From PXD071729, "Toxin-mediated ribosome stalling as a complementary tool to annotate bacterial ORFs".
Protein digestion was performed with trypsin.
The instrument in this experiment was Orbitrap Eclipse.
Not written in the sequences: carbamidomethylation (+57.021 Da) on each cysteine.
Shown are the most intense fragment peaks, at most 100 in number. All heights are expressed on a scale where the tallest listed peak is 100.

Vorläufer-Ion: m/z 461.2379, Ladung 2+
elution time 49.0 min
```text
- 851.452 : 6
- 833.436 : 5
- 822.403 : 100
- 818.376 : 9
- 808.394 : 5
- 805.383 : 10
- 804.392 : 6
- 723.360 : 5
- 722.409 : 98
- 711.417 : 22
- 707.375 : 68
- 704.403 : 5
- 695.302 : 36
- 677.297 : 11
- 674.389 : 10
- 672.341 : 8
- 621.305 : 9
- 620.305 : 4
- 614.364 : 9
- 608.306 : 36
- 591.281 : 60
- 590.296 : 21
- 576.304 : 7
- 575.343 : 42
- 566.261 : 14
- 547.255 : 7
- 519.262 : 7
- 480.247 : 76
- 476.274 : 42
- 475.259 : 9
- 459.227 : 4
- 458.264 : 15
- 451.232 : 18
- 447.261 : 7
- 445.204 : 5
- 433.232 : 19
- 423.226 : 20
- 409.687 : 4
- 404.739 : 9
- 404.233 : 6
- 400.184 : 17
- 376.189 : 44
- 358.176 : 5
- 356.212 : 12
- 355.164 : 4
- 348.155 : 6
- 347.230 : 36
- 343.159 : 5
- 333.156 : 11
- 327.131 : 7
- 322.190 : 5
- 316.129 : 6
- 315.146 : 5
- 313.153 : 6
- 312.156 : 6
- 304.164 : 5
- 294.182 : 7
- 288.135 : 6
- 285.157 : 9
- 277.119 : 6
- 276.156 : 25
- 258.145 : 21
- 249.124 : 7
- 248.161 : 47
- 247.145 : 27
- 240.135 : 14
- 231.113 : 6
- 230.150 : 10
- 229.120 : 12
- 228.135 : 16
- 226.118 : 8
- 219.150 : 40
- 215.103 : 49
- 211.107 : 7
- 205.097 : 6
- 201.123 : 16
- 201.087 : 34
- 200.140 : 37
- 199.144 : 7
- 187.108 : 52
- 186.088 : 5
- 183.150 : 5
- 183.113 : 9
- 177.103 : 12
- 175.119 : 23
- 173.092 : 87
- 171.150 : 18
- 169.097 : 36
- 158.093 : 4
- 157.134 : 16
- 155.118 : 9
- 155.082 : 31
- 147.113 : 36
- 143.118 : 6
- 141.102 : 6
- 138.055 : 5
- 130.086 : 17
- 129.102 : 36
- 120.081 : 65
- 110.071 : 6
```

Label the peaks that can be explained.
{"y1": 147.113, "y2": 276.156, "y3": 423.226, "y4": 480.247, "y5": 608.306, "y6": 707.375, "y7": 822.403, "b2": 215.103, "y1-H2O": 129.102, "y1-NH3": 130.086, "y2-H2O": 258.145, "y5-H2O": 590.296, "y5-NH3": 591.281, "y7-H2O": 804.392, "y7-NH3": 805.383, "a2": 187.108, "int(VQG)": 285.157, "int(QGF)": 333.156, "int(DVQG)": 400.184, "immonium F": 120.081}

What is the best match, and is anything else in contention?
VDVQGFEK
Match confidence: 0.99

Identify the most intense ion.
The ion observed at m/z 822.403 is y7. It represents the last 7 residues (DVQGFEK), charge 1+.

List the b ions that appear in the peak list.
b2.

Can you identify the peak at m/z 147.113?
Ion y1 is the peak at m/z 147.113: the last residue (K), charge 1+.

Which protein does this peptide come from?
Conserved protein (Rv2956, I6Y242), residues 162 to 169.